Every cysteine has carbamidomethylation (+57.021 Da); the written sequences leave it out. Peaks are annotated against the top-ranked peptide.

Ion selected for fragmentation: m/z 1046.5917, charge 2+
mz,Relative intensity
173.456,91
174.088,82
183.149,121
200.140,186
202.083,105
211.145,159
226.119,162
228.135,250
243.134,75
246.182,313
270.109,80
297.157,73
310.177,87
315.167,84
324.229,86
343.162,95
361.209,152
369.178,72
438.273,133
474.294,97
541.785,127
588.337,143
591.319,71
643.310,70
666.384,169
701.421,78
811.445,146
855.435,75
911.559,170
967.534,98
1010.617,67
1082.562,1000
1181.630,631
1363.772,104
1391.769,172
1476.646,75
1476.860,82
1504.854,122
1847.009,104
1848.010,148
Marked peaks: [(246.18, "y2+ +VK"), (361.21, "y3+ +D"), (474.29, "y4+ +L"), (588.34, "y5+ +N"), (701.42, "y6+ +L"), (911.56, "y8+ +PL"), (228.14, "b2+ +NI"), (811.45, "b7+"), (967.53, "b9+ +GV"), (1082.56, "b10+ +D"), (541.79, "b10++"), (1181.63, "b11+ +V"), (591.32, "b11++"), (1391.77, "b13+ +PL"), (1504.85, "b14+ +L"), (1847.01, "b17+ +NLD"), (200.14, "a2+"), (1363.77, "a13+"), (1476.86, "a14+"), (183.15, "int(PL-CO)"), (211.15, "int(PL)"), (243.13, "int(IE)"), (324.23, "int(PLL)"), (343.16, "int(NLD)"), (438.27, "int(PLLN)"), (666.38, "int(PLLNLD)"), (1848.01, "b17+ M+1")]
Sequence: NIANRIEGVDVPLLNLDVK (99%)
Mods: none | Error: +0.0 ppm | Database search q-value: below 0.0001 | Protein match: Septum site-determining protein MinD (minD, D5RC51) | Residues: 233-251 | Precursor neutral mass: 2091.169 Da | Order not fixed by the main ion series: N1-I2, A3-E7, G8-V9, P12-L13, V18-K19

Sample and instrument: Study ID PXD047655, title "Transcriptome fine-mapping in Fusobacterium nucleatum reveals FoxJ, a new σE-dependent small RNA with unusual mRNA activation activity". Sample: Fusobacterium nucleatum subsp. nucleatum ATCC 23726. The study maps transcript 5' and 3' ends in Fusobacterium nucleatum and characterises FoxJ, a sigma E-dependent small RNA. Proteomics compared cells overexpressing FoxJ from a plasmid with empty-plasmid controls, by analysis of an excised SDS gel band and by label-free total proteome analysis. The sample: strain: ATCC 23726; material: cells; genome: NZ_CP028109.1. Digest: trypsin. The fragmentation method was HCD, and the measurements were made on Orbitrap Fusion.